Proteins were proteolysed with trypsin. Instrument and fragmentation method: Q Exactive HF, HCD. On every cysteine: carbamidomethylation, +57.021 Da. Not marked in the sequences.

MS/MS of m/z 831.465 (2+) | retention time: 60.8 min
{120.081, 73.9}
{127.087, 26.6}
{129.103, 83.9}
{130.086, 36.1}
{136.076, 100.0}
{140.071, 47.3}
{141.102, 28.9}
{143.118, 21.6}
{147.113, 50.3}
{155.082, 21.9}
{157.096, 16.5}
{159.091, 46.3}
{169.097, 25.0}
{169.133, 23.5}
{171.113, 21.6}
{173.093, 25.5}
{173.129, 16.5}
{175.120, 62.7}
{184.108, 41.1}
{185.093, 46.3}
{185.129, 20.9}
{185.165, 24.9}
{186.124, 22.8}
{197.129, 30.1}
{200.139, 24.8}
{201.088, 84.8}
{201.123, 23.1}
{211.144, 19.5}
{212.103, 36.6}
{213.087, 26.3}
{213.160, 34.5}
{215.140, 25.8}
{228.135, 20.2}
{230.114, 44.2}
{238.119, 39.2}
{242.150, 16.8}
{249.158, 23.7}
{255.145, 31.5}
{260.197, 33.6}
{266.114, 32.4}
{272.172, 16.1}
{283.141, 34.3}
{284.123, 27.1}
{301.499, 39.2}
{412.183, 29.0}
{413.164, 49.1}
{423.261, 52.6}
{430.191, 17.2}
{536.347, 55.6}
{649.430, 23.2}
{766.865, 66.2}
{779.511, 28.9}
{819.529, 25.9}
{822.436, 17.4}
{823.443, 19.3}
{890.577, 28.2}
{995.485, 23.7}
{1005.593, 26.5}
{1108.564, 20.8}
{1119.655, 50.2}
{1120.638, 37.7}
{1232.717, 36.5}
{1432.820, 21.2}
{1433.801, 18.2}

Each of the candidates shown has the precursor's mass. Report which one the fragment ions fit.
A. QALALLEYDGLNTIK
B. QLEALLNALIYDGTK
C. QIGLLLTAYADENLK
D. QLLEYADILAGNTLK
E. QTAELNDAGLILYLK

Choice E, QTAELNDAGLILYLK. How many b and y ions does each candidate match? 2 for A, 2 for B, 3 for C, 3 for D and 13 for E.

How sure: 0.99
Ions assigned: y1-H2O+ (129.103); y1-NH3+ (130.086); Y immonium (136.076); y1+ (147.113); b2-H2O+ (212.103); b2-NH3+ (213.087); b2+ (230.114); internal AGL (242.150); y2+ (260.197); b3-H2O+ (283.141); b3-NH3+ (284.123); b4-H2O+ (412.183); b4-NH3+ (413.164); y3+ (423.261); b4+ (430.191); y4+ (536.347); y5+ (649.430); y7+ (819.529); y8+ (890.577); b10-H2O+ (995.485); y9+ (1005.593); b11-H2O+ (1108.564); y10+ (1119.655); y11+ (1232.717); y13+ (1432.820)